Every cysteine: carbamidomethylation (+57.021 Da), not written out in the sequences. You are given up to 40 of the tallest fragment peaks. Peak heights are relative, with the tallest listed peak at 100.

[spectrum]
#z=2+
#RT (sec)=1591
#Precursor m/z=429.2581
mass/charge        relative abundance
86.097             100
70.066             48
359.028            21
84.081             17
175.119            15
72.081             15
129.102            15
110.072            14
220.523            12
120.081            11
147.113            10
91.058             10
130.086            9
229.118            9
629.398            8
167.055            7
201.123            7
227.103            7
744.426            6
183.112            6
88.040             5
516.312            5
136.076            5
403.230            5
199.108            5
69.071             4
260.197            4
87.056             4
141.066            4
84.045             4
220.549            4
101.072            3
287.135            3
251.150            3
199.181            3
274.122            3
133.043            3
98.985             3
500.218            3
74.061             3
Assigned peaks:
y1: 175.119
y3: 403.230
y4: 516.312
y5: 629.398
y6: 744.426
b2: 229.118
y2-NH3: 287.135
a2: 201.123
imm V: 72.081
imm E-H2O: 84.045
imm L/I: 86.097
imm D: 88.040
Putative IDs:
#1 IDLLVER (confidence 0.99)
Molecular formula: C38H68N10O12
Precursor mass error: -0.2 ppm
Intensity explained: 43%
Bond coverage: 5 of 6
Protein match: Cullin-1, putative (PF3D7_0811000, Q8IAU5)
Position in protein: 807-813
Species: Plasmodium falciparum

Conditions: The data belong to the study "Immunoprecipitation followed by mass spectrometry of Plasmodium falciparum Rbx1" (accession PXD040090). The sample is from Plasmodium falciparum 3D7. Protease: trypsin. For these measurements the instrument was Q Exactive HF and fragmentation was done by HCD.